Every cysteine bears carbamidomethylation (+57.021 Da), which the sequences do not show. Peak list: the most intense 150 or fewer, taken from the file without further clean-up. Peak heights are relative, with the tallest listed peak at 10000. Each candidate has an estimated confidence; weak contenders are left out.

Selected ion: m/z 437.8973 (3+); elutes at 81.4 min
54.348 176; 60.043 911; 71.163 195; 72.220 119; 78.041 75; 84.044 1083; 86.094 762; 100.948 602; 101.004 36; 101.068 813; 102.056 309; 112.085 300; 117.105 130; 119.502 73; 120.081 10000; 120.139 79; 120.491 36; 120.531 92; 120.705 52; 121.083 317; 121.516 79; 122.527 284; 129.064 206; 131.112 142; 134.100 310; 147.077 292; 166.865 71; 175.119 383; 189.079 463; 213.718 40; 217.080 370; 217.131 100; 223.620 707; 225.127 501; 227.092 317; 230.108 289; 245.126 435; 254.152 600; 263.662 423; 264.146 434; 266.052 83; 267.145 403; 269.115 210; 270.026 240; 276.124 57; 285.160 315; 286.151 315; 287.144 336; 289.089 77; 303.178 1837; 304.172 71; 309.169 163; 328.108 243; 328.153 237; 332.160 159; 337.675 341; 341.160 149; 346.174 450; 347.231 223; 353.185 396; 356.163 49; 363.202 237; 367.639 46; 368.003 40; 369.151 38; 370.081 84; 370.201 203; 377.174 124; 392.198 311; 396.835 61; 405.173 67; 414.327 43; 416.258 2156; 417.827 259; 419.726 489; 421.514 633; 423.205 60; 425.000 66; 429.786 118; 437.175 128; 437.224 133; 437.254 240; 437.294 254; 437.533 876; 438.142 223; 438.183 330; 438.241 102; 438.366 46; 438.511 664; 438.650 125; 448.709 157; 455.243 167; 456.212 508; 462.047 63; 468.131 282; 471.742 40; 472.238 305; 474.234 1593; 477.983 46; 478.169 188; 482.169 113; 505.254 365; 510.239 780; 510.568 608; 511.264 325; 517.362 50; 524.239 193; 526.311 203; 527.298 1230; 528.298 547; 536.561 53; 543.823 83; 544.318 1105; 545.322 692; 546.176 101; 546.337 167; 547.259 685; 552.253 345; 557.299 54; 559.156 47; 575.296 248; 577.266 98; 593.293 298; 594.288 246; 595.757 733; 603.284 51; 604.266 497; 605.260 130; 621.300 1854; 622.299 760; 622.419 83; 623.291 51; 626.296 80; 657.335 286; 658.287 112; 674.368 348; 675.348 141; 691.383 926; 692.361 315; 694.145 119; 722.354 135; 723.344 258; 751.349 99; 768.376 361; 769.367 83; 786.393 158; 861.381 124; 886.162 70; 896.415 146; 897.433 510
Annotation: 175.119 y1 +R, 303.178 y2 +Q, 416.258 y3 +L, 544.318 y4 +Q, 691.383 y5 +F, 419.726 y6^2 +F, 245.126 b2 +PF, 346.174 b3 +T, 474.234 b4 +Q, 621.300 b5 +F, 768.376 b6 +F, 896.415 b7 +Q, 286.151 y2-17, 527.298 y4-17, 264.146 y4-17^2, 674.368 y5-17, 603.284 b5-18, 604.266 b5-17, 751.349 b6-17, 217.131 a2, 84.044 imm(Q-17), 86.094 imm(L/I), 112.085 imm(R-17), 120.081 imm(F), 528.298 y4-17 13C, 545.322 y4 13C, 622.299 b5 13C
Proposed peptide: PFTQFFQLQR
Assignment confidence: almost certain, 99%
Alternative assignments: none in contention
Mods: none; Chemical formula: C63H90N16O15; Precursor error: -5.4 ppm; Explained intensity: 50%; Bonds covered: 8 of 9; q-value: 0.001; From protein: PHA granule-associated protein PhaP (phaP, I3R9Z2); Taxon: Haloferax mediterranei; Observed mass: 1310.670 Da; Specificity: one end was not made by the enzyme; Residues the ladder does not order: P1-F2

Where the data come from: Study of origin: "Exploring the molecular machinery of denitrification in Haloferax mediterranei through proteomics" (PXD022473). The biological material was derived from Haloferax mediterranei ATCC 33500. Conditions of this sample: strain: R-4 (ATCC 33500); material: membrane fraction (detergent micelles); genotype: wild type; treatment: anaerobic with 50 mM nitrate (denitrifying); time: 6 days anaerobic incubation; medium: 20% salt water with 0.5% yeast extract; extract: Triton X-100 solubilised membrane proteins; method: reversed-phase peptide LC, positive ESI QTOF, Auto MS/MS. Protease used: trypsin. How were the ions fragmented? By CID.